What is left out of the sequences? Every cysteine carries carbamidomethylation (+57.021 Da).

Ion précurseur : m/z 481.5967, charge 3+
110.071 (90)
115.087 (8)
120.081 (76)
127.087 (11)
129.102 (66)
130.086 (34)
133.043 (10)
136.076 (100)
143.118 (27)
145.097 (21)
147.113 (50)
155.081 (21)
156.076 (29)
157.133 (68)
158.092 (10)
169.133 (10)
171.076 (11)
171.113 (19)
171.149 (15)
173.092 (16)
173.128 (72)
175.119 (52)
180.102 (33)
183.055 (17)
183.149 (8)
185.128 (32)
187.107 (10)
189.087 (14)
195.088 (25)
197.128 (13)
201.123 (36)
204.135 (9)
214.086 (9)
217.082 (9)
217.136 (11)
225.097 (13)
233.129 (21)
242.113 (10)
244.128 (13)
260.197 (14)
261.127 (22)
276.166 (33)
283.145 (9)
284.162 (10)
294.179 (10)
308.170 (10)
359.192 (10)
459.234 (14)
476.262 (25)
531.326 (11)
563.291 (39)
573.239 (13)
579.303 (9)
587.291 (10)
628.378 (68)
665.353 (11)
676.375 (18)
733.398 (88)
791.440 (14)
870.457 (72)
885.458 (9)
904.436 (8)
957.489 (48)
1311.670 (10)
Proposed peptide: LATSLSHGISPGFR
Probability: 0.99
Modifications: none
Share of listed intensity explained: 41%
Bond coverage: 10 of 13
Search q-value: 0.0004
What each peak is: 110.071 = immonium H; 120.081 = immonium F; 157.133 = a2+; 158.092 = y1-NH3+; 175.119 = y1+; 185.128 = b2+; 242.113 = int(SPG); 308.170 = int(HGI); 459.234 = y4-NH3+; 476.262 = y4+; 563.291 = y5+; 579.303 = y11++; 665.353 = y13++; 676.375 = y6+; 733.398 = y7+; 870.457 = y8+; 957.489 = y9+; 1311.670 = y13-H2O+

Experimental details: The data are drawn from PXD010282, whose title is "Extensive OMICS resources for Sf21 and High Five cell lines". Species in the dataset: Spodoptera frugiperda and Trichoplusia ni. Digestion of the proteins employed trypsin. Note that fragments of known charge are reported as if singly charged.